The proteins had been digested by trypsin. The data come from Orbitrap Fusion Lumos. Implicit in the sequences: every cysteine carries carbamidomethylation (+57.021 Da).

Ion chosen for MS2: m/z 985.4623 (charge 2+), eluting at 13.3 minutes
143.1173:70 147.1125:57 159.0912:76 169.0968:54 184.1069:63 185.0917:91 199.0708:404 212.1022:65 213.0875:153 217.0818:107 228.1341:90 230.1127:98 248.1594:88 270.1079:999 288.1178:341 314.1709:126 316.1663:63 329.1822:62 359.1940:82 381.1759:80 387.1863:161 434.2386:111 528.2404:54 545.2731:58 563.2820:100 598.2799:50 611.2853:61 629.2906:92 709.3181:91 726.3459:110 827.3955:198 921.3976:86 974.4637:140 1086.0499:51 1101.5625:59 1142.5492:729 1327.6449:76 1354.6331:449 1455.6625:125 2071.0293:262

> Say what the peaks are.
- y1, 147.1125
- y2, 248.1594
- y3, 434.2386
- y4, 563.2820
- y5, 726.3459
- y6, 827.3955
- y7, 974.4637
- y9, 1142.5492
- y10^2+, 629.2906
- y11, 1354.6331
- y12, 1455.6625
- b2, 217.0818
- b3, 288.1178
- b4, 387.1863
- y4-H2O, 545.2731
- y5-NH3, 709.3181
- b2-H2O, 199.0708
- b3-H2O, 270.1079
- b6-H2O, 598.2799
- a4, 359.1940
- internal PA, 169.0968
- internal PD-CO, 185.0917
- internal QT-H2O, 212.1022
- internal PD, 213.0875
- internal VQ, 228.1341
- internal QT, 230.1127
- internal PAF, 316.1663
- internal VQT, 329.1822
- internal PDPA, 381.1759
- internal PDPAF, 528.2404
- imm W, 159.0912

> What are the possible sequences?
DTAVQTPDPAFTYEWTK, confident

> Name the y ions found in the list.
y1, y2, y3, y4, y5, y6, y7, y9, y10, y11 and y12.

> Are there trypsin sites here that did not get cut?
No site was missed.

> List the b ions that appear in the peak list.
b2, b3 and b4.